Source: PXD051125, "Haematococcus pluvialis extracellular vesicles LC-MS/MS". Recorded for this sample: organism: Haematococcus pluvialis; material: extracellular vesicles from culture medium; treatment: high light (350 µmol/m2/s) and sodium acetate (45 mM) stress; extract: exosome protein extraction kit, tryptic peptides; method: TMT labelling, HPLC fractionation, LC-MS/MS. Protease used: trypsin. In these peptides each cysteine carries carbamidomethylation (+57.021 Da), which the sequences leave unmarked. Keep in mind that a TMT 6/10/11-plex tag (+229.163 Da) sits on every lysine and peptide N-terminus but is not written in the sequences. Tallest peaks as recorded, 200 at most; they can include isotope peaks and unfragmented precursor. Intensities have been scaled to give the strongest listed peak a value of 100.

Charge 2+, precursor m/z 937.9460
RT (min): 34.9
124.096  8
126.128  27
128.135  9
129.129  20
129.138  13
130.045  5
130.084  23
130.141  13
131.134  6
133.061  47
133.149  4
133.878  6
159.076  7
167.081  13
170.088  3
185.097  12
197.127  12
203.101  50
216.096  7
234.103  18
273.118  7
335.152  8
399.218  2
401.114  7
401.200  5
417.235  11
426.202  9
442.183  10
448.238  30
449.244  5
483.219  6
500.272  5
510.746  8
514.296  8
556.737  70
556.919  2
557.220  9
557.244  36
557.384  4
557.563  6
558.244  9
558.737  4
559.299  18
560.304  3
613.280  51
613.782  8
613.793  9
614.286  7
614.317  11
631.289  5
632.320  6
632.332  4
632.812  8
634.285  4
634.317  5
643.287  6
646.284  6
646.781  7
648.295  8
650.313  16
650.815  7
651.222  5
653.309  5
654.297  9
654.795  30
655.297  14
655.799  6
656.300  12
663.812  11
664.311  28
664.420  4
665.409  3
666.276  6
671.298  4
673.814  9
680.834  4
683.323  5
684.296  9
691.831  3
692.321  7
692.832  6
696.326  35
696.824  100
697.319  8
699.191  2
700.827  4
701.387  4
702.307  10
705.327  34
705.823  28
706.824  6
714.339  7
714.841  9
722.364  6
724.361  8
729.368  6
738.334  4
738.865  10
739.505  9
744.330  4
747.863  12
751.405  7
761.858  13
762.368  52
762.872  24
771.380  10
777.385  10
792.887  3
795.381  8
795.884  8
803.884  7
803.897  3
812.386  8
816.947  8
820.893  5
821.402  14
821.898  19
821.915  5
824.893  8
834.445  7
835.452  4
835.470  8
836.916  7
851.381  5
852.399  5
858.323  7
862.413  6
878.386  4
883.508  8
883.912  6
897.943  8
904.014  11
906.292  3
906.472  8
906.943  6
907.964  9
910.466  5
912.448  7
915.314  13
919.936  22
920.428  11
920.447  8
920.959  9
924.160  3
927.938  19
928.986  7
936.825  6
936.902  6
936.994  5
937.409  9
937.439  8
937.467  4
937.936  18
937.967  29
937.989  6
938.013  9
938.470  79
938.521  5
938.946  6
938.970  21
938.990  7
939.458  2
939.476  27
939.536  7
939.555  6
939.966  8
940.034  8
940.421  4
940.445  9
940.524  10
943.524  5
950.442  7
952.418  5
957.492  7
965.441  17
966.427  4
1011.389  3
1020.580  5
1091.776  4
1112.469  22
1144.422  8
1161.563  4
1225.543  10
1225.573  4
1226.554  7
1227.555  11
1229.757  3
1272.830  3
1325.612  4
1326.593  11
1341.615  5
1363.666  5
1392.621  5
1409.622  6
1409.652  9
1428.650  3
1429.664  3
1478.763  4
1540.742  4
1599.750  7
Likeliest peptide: EEAYENM[Oxidation]LTTITTN
Reliability: probable
Alternative assignments: n/a
Calculated mass: 1873.8818 Da | Share of listed intensity explained: 16% | Cleavages seen: 11 of 13 | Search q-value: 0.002 | Measured neutral mass: 1873.877 Da | Specificity: one end was not made by the enzyme | Stretches of unproven order: E1-A3
Assignments: [(133.06, "y1"), (448.24, "y4"), (126.13, "reporter ion"), (1112.47, "b7"), (129.13, "reporter ion"), (234.10, "y2"), (559.30, "b3"), (965.44, "b6"), (129.14, "reporter ion"), (130.14, "reporter ion"), (1326.59, "b9"), (1225.54, "b8"), (128.14, "reporter ion"), (1409.65, "b10-H2O"), (937.44, "a6"), (335.15, "y3"), (216.10, "y2-H2O"), (1226.55, "b8 M+1"), (632.32, "y6-H2O"), (722.36, "b4"), (131.13, "reporter ion"), (851.38, "b5"), (910.47, "y8"), (449.24, "y4 M+1"), (1161.56, "b8-CH4SO"), (1540.74, "b11"), (560.30, "b3 M+1")]